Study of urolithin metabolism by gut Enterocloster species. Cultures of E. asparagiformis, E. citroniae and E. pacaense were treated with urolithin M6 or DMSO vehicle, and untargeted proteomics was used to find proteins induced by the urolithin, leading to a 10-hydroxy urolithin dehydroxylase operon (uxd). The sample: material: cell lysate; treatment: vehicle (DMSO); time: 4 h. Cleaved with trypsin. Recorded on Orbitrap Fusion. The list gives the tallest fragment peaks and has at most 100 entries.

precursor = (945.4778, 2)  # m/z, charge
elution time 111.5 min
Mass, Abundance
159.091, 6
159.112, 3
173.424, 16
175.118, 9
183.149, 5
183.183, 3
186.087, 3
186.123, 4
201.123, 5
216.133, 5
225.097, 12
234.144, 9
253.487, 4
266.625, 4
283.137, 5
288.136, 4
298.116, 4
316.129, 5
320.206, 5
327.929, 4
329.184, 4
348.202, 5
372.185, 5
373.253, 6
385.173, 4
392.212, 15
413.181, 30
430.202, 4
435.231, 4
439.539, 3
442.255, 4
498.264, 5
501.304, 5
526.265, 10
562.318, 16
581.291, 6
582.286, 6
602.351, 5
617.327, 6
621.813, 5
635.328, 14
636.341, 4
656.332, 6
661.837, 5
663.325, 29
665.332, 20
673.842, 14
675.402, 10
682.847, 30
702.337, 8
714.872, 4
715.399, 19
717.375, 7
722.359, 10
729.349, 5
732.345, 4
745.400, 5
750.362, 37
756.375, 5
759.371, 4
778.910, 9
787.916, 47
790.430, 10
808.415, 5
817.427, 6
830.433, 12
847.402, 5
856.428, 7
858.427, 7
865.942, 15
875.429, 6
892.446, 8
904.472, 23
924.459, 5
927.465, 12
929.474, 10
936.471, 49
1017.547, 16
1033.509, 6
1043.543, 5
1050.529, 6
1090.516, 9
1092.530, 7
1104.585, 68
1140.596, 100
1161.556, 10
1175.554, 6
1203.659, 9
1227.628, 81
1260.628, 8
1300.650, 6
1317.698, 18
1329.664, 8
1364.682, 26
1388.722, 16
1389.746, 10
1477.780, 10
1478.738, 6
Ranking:
- [+27.9949]-TWPLHSPNVDNVEVVR: 0.85
- T[+27.9949]WPLHSPNVDNVEVVR: 0.05
Positional isomers that this scan does not fully resolve.
Calculated monoisotopic mass: 1888.9432 Da; Error: -1.1 ppm; Intensity explained: 52%; Backbone bonds with an ion: 10 of 15; Precursor neutral mass: 1888.941 Da; Residues the ladder does not order: T1-W2, N8-V9, N11-E13
Peak assignments, taking the likeliest candidate:
- immonium W, 159.091
- y1, 175.118
- int(HS), 225.097
- a2, 288.136
- b2-H2O, 298.116
- b2, 316.129
- int(PLH), 348.202
- y3, 373.253
- b3, 413.181
- int(PLHS), 435.231
- b4, 526.265
- a5, 635.328
- b5, 663.325
- y12-H2O++, 673.842
- y12++, 682.847
- y6, 715.399
- a6, 722.359
- b6-H2O, 732.345
- b6, 750.362
- y14-H2O++, 778.910
- y14++, 787.916
- y7, 830.433
- b7, 847.402
- b15++, 858.427
- prec-H2O++, 936.471
- y9, 1043.543
- y10, 1140.596
- b10, 1175.554
- y11, 1227.628
- y12, 1364.682
- y13, 1477.780